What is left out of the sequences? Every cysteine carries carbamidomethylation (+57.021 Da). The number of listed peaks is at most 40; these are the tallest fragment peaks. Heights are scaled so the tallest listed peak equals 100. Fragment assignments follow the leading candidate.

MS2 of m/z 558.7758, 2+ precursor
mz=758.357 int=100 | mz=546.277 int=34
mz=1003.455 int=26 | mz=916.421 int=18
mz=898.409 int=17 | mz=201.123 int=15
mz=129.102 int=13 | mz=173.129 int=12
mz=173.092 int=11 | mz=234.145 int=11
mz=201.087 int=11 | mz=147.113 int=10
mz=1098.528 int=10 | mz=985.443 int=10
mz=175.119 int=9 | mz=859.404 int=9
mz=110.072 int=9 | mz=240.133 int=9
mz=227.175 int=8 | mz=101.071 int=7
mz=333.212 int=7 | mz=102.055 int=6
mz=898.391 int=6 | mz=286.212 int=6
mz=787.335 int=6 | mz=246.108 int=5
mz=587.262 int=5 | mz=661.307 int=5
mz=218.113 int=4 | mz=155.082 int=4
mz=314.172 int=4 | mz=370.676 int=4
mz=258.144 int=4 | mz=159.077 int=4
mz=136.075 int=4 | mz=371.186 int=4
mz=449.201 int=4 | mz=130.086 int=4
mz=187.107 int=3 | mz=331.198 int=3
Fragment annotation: 110.072 [imm(H)], 136.075 [imm(Y)], 159.077 [internal GT], 173.129 [a2], 175.119 [y1], 201.123 [b2], 240.133 [b3-H2O], 246.108 [internal SGT], 258.144 [b3], 370.676 [y6-H2O++], 546.277 [y4], 661.307 [y5], 758.357 [y6], 859.404 [y7], 898.409 [y8-H2O], 916.421 [y8], 985.443 [y9-H2O], 1003.455 [y9]
Sequence: LSGTPDHAYR
Estimated confidence: very high
PTMs: none; Monoisotopic mass: 1115.5360 Da; Error: +1.0 ppm; Explained intensity: 67%; Bond coverage: 7 of 9; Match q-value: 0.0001; Protein match: Collagen alpha-2(XI) chain isoform X1 (col11a2, A0AB32T5W0); Organism: Danio rerio; Observed mass: 1115.537 Da; Residues the ladder does not order: H7-Y9

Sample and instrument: The sample derives from Danio rerio. 25 larval heads lysed in LYSE buffer with beads and sonication; iST kit (PreOmics) digestion; C18 nano-LC (Ultimate 3000 RSLCnano) on Q Exactive, HCD; MaxQuant label-free quantification. Sample conditions: material: larval heads. The proteins were cleaved with trypsin. Recorded on Q Exactive. The peak lists were processed by MaxQuant, which moves fragments of known charge to their 1+ m/z.